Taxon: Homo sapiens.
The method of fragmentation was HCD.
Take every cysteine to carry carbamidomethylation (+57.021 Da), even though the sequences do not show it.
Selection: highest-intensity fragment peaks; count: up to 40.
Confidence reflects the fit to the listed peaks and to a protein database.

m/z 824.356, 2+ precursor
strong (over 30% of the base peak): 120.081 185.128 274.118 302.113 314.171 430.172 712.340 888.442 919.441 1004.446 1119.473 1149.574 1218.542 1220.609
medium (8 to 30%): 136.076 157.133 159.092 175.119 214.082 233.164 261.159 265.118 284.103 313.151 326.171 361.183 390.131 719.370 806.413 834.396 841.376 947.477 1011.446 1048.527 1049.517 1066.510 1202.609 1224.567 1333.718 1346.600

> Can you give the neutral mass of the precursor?
By the relation M = (m/z − 1.00728) × 2, M is 1646.697 Da.

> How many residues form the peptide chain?
Number of residues: 12.

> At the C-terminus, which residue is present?
Arginine [R].

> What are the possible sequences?
DWQVDYESYTWR
Conf.: 0.99
Alternatives: none

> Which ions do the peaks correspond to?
{"immonium Y": 136.076, "immonium W": 159.092, "y1": 175.119, "internal YT": 265.118, "a2": 274.118, "b2-H2O": 284.103, "b2": 302.113, "b3": 430.172, "y5": 712.340, "y6": 841.376, "y7": 1004.446, "y8": 1119.473, "y9": 1218.542, "y10": 1346.600}
Probable co-eluting peptide: AIELATTLDESLTNR (2+, m/z 823.93): b2 185.128, b3 314.171, y6 719.370, y7 834.396, y8 947.477, y9 1048.527, y10 1149.574, y11 1220.609